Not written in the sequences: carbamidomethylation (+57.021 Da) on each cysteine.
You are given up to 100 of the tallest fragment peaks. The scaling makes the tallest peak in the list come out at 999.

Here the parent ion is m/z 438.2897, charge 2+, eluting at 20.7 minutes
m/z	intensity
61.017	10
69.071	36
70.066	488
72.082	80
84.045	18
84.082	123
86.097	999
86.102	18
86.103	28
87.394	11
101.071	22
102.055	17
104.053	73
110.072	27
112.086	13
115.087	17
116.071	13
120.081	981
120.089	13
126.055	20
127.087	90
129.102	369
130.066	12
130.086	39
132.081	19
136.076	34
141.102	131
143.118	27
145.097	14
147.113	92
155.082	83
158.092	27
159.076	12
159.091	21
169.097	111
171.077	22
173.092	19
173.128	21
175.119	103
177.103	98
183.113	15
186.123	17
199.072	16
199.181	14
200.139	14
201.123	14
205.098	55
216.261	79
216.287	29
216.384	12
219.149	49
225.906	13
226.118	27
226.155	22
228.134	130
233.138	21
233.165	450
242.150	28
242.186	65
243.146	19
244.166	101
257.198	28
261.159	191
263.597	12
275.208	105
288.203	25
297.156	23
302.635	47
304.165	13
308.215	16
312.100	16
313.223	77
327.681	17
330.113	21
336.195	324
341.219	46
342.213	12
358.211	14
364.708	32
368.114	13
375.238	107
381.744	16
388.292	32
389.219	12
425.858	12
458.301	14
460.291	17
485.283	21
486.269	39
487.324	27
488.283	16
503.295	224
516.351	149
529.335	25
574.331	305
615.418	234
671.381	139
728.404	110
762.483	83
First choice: IFVGALKK
Match confidence: near certain, 99%
PTMs: none; Elemental formula: C43H74N10O9; Explained intensity: 54%; Bonds covered: 6 of 7; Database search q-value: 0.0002; Observed mass: 874.565 Da
Fragment assignments: 147.113 (y1), 275.208 (y2), 388.292 (y3), 516.351 (y5), 615.418 (y6), 308.215 (y6++), 762.483 (y7), 381.744 (y7++), 261.159 (b2), 488.283 (b5), 129.102 (y1-H2O), 130.086 (y1-NH3), 257.198 (y2-H2O), 243.146 (b2-H2O), 342.213 (b3-H2O), 233.165 (a2), 460.291 (a5), 228.134 (internal VGA), 242.150 (internal GAL), 242.186 (internal LK), 304.165 (internal FVG), 313.223 (internal ALK), 341.219 (internal VGAL), 72.082 (imm. V), 84.082 (imm. K-NH3), 86.097 (imm. L/I), 120.081 (imm. F)

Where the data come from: Species of origin: Echinococcus multilocularis. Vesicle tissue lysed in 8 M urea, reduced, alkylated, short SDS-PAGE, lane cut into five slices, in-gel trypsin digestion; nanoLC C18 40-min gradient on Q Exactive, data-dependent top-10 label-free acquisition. Cleaved with trypsin. The method of fragmentation was HCD.